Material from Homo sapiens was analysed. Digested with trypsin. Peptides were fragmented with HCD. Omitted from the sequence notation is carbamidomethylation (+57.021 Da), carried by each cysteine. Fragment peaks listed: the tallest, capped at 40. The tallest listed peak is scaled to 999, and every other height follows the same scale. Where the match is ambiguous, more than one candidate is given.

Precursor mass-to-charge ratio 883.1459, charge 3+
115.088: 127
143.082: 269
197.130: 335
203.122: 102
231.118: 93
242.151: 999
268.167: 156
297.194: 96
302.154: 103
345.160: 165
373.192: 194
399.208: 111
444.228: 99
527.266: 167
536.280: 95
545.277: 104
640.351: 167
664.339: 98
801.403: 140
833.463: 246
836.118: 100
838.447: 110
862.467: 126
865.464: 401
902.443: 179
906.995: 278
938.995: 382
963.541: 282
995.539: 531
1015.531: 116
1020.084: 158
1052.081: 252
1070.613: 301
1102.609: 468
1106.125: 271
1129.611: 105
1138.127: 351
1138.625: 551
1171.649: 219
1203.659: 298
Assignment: AAVMATLLFPGREFKITHQEM[Oxidation]IK (99%)
Mods: oxidation on M21 | Calculated monoisotopic mass: 2646.4026 Da | Neutral mass: 2646.416 Da
Marked peaks:
* 242.151 = b3
* 1138.625 = y19++ M+1
* 995.539 = y16++
* 1102.609 = y18++
* 865.464 = y14++
* 938.995 = y15++
* 1138.127 = y19++
* 1070.613 = y18-CH4SO++
* 1203.659 = y20++
* 963.541 = y16-CH4SO++
* 906.995 = y15-CH4SO++
* 1106.125 = y19-CH4SO++
* 143.082 = b2
* 1052.081 = y17++
* 833.463 = y14-CH4SO++
* 1171.649 = y20-CH4SO++
* 373.192 = b4
* 902.443 = y7
* 640.351 = b7-H2O
* 527.266 = b6-H2O
* 1020.084 = y17-CH4SO++
* 801.403 = y6
* 115.088 = a2
* 1015.531 = y8
* 838.447 = y7-CH4SO
* 1129.611 = y19-NH3++
* 545.277 = b6
* 302.154 = internal AVM
* 203.122 = internal VM-CO
* 444.228 = b5
* 664.339 = y5
* 536.280 = y4
* 231.118 = internal VM